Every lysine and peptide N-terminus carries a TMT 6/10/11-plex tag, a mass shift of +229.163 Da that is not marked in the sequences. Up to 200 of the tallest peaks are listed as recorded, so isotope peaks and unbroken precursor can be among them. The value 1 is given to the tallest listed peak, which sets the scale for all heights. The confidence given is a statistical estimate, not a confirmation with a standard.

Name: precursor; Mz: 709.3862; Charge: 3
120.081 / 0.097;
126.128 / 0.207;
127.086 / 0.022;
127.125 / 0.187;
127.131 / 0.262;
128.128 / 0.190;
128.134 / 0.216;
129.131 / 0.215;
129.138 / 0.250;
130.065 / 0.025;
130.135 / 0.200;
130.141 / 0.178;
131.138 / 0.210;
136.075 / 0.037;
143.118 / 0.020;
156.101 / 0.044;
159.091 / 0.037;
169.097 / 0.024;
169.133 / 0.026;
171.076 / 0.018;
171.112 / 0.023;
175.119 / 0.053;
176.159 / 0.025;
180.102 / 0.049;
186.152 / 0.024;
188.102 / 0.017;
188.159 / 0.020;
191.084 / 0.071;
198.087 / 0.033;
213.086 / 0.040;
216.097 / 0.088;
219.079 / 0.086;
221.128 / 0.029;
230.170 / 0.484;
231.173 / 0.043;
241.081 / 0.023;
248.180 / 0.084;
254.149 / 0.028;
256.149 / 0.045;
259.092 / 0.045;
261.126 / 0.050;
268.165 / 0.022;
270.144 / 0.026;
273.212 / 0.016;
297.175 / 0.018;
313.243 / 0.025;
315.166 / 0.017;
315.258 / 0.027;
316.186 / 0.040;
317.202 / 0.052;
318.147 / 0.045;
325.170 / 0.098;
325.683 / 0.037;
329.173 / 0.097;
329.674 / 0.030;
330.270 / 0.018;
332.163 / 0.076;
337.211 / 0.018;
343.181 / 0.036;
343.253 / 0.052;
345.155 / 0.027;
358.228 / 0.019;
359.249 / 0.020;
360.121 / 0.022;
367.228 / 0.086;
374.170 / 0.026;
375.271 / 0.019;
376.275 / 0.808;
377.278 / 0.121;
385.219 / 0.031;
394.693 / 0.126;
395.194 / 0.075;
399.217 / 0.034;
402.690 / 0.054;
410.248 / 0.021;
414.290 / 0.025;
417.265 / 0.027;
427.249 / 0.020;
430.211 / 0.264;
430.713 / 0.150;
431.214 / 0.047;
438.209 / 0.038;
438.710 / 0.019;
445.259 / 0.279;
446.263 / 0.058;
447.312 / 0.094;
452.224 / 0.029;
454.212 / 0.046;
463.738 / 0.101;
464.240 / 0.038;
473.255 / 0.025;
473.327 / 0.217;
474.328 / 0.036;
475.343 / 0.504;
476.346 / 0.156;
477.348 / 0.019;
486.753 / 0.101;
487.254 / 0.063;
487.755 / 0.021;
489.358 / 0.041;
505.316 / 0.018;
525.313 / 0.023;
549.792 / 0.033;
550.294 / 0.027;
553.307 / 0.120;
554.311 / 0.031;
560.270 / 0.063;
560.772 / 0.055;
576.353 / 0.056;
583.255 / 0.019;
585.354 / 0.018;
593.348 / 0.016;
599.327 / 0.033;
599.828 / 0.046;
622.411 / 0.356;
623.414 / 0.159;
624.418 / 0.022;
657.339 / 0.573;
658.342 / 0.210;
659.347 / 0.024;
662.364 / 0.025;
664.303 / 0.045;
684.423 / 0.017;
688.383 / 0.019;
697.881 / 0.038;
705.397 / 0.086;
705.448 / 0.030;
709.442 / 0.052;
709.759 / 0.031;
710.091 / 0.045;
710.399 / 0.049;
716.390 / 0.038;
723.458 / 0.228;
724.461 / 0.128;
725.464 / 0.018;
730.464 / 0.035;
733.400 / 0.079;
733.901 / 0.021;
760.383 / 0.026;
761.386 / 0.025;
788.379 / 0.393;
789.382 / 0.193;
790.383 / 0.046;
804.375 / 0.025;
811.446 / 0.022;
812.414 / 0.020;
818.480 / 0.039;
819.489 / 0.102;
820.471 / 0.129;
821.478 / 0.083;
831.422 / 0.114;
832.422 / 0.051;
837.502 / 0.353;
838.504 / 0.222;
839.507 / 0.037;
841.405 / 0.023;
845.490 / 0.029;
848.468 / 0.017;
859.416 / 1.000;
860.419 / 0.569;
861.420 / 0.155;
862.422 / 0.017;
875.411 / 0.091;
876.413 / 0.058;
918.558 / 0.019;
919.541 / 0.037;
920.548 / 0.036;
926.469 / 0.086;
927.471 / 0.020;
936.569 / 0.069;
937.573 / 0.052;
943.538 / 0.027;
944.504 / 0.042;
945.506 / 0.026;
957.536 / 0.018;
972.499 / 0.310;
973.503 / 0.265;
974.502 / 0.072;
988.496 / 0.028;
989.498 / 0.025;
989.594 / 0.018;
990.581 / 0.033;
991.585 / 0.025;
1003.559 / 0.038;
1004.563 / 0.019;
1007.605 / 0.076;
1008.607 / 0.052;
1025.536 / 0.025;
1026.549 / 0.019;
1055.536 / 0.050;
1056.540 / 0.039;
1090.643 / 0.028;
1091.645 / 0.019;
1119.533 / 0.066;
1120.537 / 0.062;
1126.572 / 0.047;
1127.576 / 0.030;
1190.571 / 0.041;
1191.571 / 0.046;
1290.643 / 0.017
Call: SQPDMAIM[Oxidation]AVNTFVK
Conf.: 99%
Not ruled out: none in contention
Mods: oxidation on M8
Elemental formula: C88[13C]8H158N20[15N]2O27S2
Monoisotopic mass: 2125.1317 Da
Matched intensity: 72%
Cleavages seen: 13 of 14
Protein's organism: Drosophila melanogaster
Fragment ions:
  376.275 y1 +K
  475.343 y2 +V
  622.411 y3 +F
  723.458 y4 +T
  837.502 y5 +N
  936.569 y6 +V
  1007.605 y7 +A
  317.202 b1 +S
  445.259 b2 +Q
  657.339 b4 +PD
  788.379 b5 +M
  859.416 b6 +A
  972.499 b7 +I
  1119.533 b8 +M[Oxidation]
  1190.571 b9 +A
  359.249 y1-17
  705.448 y4-18
  819.489 y5-18
  820.471 y5-17
  410.248 y5-18^2
  918.558 y6-18
  919.541 y6-17
  989.594 y7-18
  990.581 y7-17
  1090.643 y8-64
  427.249 b2-18
  841.405 b6-18
  1055.536 b8-64
  1126.572 b9-64
  417.265 a2
  760.383 a5
  831.422 a6
  944.504 a7
  143.118 int AV-28
  171.112 int AV
  188.102 int NT-28
  191.084 int M[Oxidation]A-28
  198.087 int NT-18
  213.086 int PD
  216.097 int NT
  219.079 int M[Oxidation]A
  261.126 int IM[Oxidation]
  315.166 int VNT
  318.147 int M[Oxidation]AV
  332.163 int AIM[Oxidation]
  120.081 imm. F
  230.170 intact tag
  126.128 reporter ion
  127.125 reporter ion
  127.131 reporter ion
  128.128 reporter ion
  128.134 reporter ion
  129.131 reporter ion
  129.138 reporter ion
  130.135 reporter ion
  130.141 reporter ion
  131.138 reporter ion
  231.173 intact tag+i
  377.278 y1+i
  446.263 b2+i
  476.346 y2+i
  477.348 y2+2i
  623.414 y3+i
  624.418 y3+2i
  658.342 b4+i
  659.347 b4+2i
  724.461 y4+i
  725.464 y4+2i
  761.386 a5+i
  789.382 b5+i
  790.383 b5+2i
  821.478 y5-17+i
  832.422 a6+i
  838.504 y5+i
  839.507 y5+2i
  860.419 b6+i
  861.420 b6+2i
  862.422 b6+3i
  920.548 y6-17+i
  937.573 y6+i
  945.506 a7+i
  973.503 b7+i
  974.502 b7+2i
  991.585 y7-17+i
  1008.607 y7+i
  1056.540 b8-64+i
  1091.645 y8-64+i
  1120.537 b8+i
  1127.576 b9-64+i
  1191.571 b9+i

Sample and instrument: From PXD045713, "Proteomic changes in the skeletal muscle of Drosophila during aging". The material is from Drosophila melanogaster. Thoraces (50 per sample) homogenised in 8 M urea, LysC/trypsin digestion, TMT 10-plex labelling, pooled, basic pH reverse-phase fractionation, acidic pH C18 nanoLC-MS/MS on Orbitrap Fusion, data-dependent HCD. Recorded for this sample: run type: fraction series; strain: w1118; material: thorax (skeletal muscle), male; mixed conditions: age 1 week and 8 weeks; fraction: 2. Digest: trypsin. MS/MS on Orbitrap Fusion, fragmentation by HCD.